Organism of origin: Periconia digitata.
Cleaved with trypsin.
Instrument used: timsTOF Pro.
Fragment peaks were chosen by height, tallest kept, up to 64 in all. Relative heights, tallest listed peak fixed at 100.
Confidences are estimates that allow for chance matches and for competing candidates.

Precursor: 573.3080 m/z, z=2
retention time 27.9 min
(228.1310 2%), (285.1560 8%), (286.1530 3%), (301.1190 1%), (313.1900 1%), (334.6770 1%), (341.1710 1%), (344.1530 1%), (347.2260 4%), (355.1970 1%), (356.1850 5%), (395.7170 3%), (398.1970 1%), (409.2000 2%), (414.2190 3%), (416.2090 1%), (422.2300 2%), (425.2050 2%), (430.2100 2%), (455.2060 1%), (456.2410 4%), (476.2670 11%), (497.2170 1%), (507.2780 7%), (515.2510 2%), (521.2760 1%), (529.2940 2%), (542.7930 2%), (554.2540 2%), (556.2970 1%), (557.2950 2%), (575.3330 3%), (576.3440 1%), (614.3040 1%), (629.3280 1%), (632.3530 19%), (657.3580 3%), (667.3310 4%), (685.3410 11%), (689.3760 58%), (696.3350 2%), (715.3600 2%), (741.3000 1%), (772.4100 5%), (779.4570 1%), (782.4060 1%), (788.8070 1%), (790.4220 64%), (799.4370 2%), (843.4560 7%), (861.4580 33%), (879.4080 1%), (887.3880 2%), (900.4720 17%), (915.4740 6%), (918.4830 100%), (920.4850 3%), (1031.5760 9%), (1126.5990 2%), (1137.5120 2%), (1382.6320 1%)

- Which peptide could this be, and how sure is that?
  1) [+43.0058]-ALGATGGVEISK - strong, 85%

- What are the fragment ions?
  347.2260 = y3, 476.2670 = y4, 575.3330 = y5, 632.3530 = y6, 689.3760 = y7, 790.4220 = y8, 395.7170 = y8^2, 861.4580 = y9, 918.4830 = y10, 1031.5760 = y11, 228.1310 = b2, 285.1560 = b3, 356.1850 = b4, 772.4100 = y8-H2O, 843.4560 = y9-H2O, 422.2300 = y9-H2O^2, 900.4720 = y10-H2O, 507.2780 = y11-H2O^2

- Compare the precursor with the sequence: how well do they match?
  Using the theoretical m/z of 573.3117, one obtains an error of -6.4 ppm.

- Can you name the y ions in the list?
  y3, y4, y5, y6, y7, y8, y9, y10 and y11.

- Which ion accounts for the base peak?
  The peak at m/z 918.4830 comes from y10, that is, the last 10 residues (GATGGVEISK), charge 1+.